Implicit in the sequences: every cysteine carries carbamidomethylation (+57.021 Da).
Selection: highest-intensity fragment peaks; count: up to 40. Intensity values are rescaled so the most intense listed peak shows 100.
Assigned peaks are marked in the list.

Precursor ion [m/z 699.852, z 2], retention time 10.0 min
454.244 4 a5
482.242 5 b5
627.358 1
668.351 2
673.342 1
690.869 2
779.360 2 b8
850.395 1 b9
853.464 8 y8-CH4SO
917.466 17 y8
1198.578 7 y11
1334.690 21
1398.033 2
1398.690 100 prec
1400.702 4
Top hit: SLSGHPEAAQM[Oxidation]VR
Reliability: 0.90
Other possibilities: none in contention
Formula: C57H95N19O20S; Explained intensity: 81%; Bonds covered: 4 of 12; Protein: Cytoskeleton-associated protein 5 (Ckap5, A2AGT5); Order not shown by the fragments: S1-L2, S3-H5, P6-A8, Q10-R13

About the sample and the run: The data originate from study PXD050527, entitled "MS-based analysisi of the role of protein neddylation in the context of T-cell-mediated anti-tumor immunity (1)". The sample analysed here came from Mus musculus. Recorded for this sample: extract: SDS-PAGE lane, in-gel tryptic digest. Digestion enzyme: trypsin. The mass spectrometer was timsTOF Pro.